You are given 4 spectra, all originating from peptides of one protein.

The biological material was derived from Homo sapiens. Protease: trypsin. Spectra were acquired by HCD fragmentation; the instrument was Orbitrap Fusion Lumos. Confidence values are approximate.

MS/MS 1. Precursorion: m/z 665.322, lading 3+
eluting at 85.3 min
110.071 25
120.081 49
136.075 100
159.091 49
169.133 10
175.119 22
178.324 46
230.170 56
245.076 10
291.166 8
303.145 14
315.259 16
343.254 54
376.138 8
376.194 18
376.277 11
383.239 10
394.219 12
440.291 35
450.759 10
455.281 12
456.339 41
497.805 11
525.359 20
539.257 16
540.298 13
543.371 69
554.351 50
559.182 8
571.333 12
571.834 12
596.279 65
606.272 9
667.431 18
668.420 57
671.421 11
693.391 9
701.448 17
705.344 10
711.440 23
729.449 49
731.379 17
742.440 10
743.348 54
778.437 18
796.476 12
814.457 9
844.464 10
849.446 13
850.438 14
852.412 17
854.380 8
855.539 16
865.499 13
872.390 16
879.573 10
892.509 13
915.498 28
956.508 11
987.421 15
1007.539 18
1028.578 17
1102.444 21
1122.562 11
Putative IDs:
* (tmt)-LISWYDN(deam)EFGYSNR	99%
Peak labels:
110.071 25 = ?
120.081 49 = immonium F
136.075 100 = immonium Y
159.091 49 = immonium W
169.133 10 = ?
175.119 22 = y1
178.324 46 = ?
230.170 56 = whole tag
245.076 10 = internal N(deam)E
291.166 8 = ?
303.145 14 = ?
315.259 16 = a1
343.254 54 = b1
376.138 8 = ?
376.194 18 = y3
376.277 11 = ?
383.239 10 = ?
394.219 12 = ?
440.291 35 = ?
450.759 10 = ?
455.281 12 = ?
456.339 41 = b2
497.805 11 = ?
525.359 20 = b3-H2O
539.257 16 = y4
540.298 13 = ?
543.371 69 = b3
554.351 50 = ?
559.182 8 = ?
571.333 12 = ?
571.834 12 = ?
596.279 65 = y5
606.272 9 = ?
667.431 18 = ?
668.420 57 = ?
671.421 11 = ?
693.391 9 = ?
701.448 17 = ?
705.344 10 = ?
711.440 23 = b4-H2O
729.449 49 = b4
731.379 17 = ?
742.440 10 = ?
743.348 54 = y6
778.437 18 = ?
796.476 12 = ?
814.457 9 = ?
844.464 10 = ?
849.446 13 = ?
850.438 14 = ?
852.412 17 = ?
854.380 8 = y7-H2O
855.539 16 = ?
865.499 13 = ?
872.390 16 = y7
879.573 10 = ?
892.509 13 = b5
915.498 28 = ?
956.508 11 = ?
987.421 15 = y8
1007.539 18 = b6
1028.578 17 = ?
1102.444 21 = y9
1122.562 11 = b7

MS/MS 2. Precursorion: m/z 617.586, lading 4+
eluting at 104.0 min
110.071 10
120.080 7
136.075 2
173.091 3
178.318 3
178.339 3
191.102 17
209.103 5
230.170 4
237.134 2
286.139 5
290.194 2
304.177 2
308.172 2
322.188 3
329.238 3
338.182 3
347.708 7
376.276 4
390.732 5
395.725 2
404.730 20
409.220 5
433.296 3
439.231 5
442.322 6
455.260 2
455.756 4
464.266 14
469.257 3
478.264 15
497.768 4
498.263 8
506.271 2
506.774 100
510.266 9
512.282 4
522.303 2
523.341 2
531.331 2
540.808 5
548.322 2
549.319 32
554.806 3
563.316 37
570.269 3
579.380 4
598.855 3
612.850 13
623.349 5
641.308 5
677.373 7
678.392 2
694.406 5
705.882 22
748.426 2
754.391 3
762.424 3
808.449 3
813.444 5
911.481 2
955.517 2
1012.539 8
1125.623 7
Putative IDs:
* (tmt)-VIHDNFGIVEGLMTTVHAITA	99%
Peak labels:
110.071 10 = immonium H
120.080 7 = immonium F
136.075 2 = ?
173.091 3 = y2-H2O
178.318 3 = ?
178.339 3 = ?
191.102 17 = y2
209.103 5 = internal HA
230.170 4 = whole tag
237.134 2 = internal VH
286.139 5 = internal VEG
290.194 2 = b3²⁺
304.177 2 = ?
308.172 2 = internal VHA
322.188 3 = internal HAI
329.238 3 = b1
338.182 3 = internal TVH
347.708 7 = b4²⁺
376.276 4 = ?
390.732 5 = ?
395.725 2 = b5-H2O²⁺
404.730 20 = b5²⁺
409.220 5 = internal TVHA
433.296 3 = ?
439.231 5 = internal TTVH
442.322 6 = b2
455.260 2 = ?
455.756 4 = ?
464.266 14 = ?
469.257 3 = b6-H2O²⁺
478.264 15 = b6²⁺
497.768 4 = b7-H2O²⁺
498.263 8 = b7-NH3²⁺
506.271 2 = ?
506.774 100 = b7²⁺
510.266 9 = ?
512.282 4 = y5
522.303 2 = ?
523.341 2 = ?
531.331 2 = ?
540.808 5 = ?
548.322 2 = ?
549.319 32 = ?
554.806 3 = b8-NH3²⁺
563.316 37 = b8²⁺
570.269 3 = ?
579.380 4 = b3
598.855 3 = ?
612.850 13 = b9²⁺
623.349 5 = ?
641.308 5 = ?
677.373 7 = b10²⁺
678.392 2 = ?
694.406 5 = b4
705.882 22 = b11²⁺
748.426 2 = ?
754.391 3 = ?
762.424 3 = b12²⁺
808.449 3 = b5
813.444 5 = y8
911.481 2 = ?
955.517 2 = b6
1012.539 8 = b7
1125.623 7 = b8

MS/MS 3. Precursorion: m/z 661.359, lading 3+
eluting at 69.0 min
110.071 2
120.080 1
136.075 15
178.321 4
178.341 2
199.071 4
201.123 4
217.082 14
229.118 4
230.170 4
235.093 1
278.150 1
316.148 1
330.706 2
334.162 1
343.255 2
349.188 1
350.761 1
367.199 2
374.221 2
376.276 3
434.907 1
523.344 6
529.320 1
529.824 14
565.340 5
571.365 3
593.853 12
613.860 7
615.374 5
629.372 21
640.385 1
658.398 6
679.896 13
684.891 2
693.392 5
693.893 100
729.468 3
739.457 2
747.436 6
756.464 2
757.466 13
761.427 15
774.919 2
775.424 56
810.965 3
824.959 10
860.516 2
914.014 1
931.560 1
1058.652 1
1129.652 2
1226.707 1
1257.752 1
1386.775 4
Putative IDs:
* (tmt)-IK(tmt)WGDAGAEYVVES	99%
Peak labels:
110.071 2 = ?
120.080 1 = ?
136.075 15 = immonium Y
178.321 4 = ?
178.341 2 = ?
199.071 4 = ?
201.123 4 = internal VE-CO
217.082 14 = y2-H2O
229.118 4 = internal VE
230.170 4 = whole tag
235.093 1 = y2
278.150 1 = ?
316.148 1 = y3-H2O
330.706 2 = ?
334.162 1 = y3
343.255 2 = b1
349.188 1 = ?
350.761 1 = b2²⁺
367.199 2 = ?
374.221 2 = ?
376.276 3 = ?
434.907 1 = ?
523.344 6 = ?
529.320 1 = ?
529.824 14 = b5²⁺
565.340 5 = b6²⁺
571.365 3 = ?
593.853 12 = b7²⁺
613.860 7 = ?
615.374 5 = ?
629.372 21 = b8²⁺
640.385 1 = ?
658.398 6 = ?
679.896 13 = ?
684.891 2 = b9-H2O²⁺
693.392 5 = ?
693.893 100 = b9²⁺
729.468 3 = ?
739.457 2 = ?
747.436 6 = ?
756.464 2 = ?
757.466 13 = ?
761.427 15 = ?
774.919 2 = ?
775.424 56 = b10²⁺
810.965 3 = ?
824.959 10 = b11²⁺
860.516 2 = ?
914.014 1 = ?
931.560 1 = ?
1058.652 1 = b5
1129.652 2 = ?
1226.707 1 = ?
1257.752 1 = ?
1386.775 4 = b9

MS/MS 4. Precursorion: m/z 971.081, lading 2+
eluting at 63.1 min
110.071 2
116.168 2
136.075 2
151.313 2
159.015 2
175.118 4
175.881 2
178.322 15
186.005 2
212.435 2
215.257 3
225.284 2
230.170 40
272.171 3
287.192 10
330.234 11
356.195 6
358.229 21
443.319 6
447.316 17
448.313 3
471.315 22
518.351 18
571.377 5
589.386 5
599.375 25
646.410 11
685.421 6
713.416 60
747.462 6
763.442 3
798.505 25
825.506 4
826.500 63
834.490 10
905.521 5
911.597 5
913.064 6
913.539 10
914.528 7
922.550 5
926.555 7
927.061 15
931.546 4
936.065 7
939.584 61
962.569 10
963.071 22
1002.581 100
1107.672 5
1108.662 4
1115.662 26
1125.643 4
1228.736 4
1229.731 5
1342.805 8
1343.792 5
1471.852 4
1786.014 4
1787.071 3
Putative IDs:
* (tmt)-GALQNIIPASTGAAK(tmt)A	99%
Peak labels:
110.071 2 = ?
116.168 2 = ?
136.075 2 = ?
151.313 2 = ?
159.015 2 = ?
175.118 4 = ?
175.881 2 = ?
178.322 15 = ?
186.005 2 = ?
212.435 2 = ?
215.257 3 = ?
225.284 2 = ?
230.170 40 = whole tag
272.171 3 = ?
287.192 10 = b1
330.234 11 = a2
356.195 6 = internal LQN
358.229 21 = b2
443.319 6 = a3
447.316 17 = y2
448.313 3 = ?
471.315 22 = b3
518.351 18 = y3
571.377 5 = y4-H2O
589.386 5 = y4
599.375 25 = b4
646.410 11 = y5
685.421 6 = a5
713.416 60 = b5
747.462 6 = y6
763.442 3 = ?
798.505 25 = a6
825.506 4 = ?
826.500 63 = b6
834.490 10 = y7
905.521 5 = y8
911.597 5 = ?
913.064 6 = ?
913.539 10 = ?
914.528 7 = ?
922.550 5 = b7-NH3
926.555 7 = b15²⁺
927.061 15 = b15²⁺ M+1
931.546 4 = ?
936.065 7 = ?
939.584 61 = b7
962.569 10 = precursor-NH3²⁺
963.071 22 = precursor-NH3²⁺ M+1
1002.581 100 = y9
1107.672 5 = b9
1108.662 4 = ?
1115.662 26 = y10
1125.643 4 = ?
1228.736 4 = y11
1229.731 5 = y11 M+1
1342.805 8 = y12
1343.792 5 = ?
1471.852 4 = ?
1786.014 4 = ?
1787.071 3 = ?

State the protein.
Glyceraldehyde-3-phosphate dehydrogenase (GAPDH, P04406).

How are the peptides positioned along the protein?
IKWGDAGAEYVVES (85-98), VIHDNFGIVEGLMTTVHAITA (163-183), GALQNIIPASTGAAKA (201-216), LISWYDNEFGYSNR (310-323).

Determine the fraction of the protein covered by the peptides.
In residues: 65 of 335, or 19%.